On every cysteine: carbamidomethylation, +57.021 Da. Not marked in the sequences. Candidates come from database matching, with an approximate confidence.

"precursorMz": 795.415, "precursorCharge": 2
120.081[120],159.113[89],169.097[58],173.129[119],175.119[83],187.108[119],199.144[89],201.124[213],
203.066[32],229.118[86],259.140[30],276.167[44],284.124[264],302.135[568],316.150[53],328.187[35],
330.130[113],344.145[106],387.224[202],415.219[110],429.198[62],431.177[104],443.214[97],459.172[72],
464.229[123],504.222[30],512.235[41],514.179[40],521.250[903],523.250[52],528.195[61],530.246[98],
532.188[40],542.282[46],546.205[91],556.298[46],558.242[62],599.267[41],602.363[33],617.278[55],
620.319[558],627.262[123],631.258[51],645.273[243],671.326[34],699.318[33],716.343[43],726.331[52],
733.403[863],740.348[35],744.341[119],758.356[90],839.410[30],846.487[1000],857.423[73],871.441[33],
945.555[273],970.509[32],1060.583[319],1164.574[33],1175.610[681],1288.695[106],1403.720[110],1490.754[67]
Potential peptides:
- VSDIDDVILVGGMTR, near certain
PTMs: none | Chemical formula: C67H116N18O24S | Matched intensity: 87% | Protein match: Chaperone protein DnaK (dnaK, Q0K757) | Residues: 332-346 | Species: Cupriavidus necator
Interpreted peaks:
ion	m/z
a2	159.113
b2-H2O	169.097
y1	175.119
b2	187.108
int DI-CO	201.124
int SD	203.066
int DI	229.118
y2-NH3	259.140
y2	276.167
b3-H2O	284.124
b3	302.135
int SDI	316.150
int DVI	328.187
int DDV	330.130
int DID	344.145
a4	387.224
b4	415.219
int SDID	431.177
int IDDV	443.214
int DIDD	459.172
y4	464.229
y5-NH3	504.222
b5-H2O	512.235
y5	521.250
b5	530.246
a6	617.278
y6	620.319
b6-H2O	627.262
b6	645.273
a7	716.343
b7-H2O	726.331
y7	733.403
b7	744.341
b8-H2O	839.410
y8	846.487
b8	857.423
y9	945.555
b9	970.509
y10	1060.583
y11	1175.610
y12	1288.695
y13	1403.720
y14	1490.754

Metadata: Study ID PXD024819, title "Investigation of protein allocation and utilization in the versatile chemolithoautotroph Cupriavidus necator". Organism(s): Cupriavidus necator H16. Experimental condition: strain: H16 (DSM 428); genome: GCA_000009285.2; material: whole cells; setting: chemostat steady state; medium: minimal medium, ammonium limitation (fructose carbon source); dilution rate: 0.25 per hour. Enzymatic digestion was performed using trypsin. The instrument in this experiment was Q Exactive HF; ions were fragmented by HCD.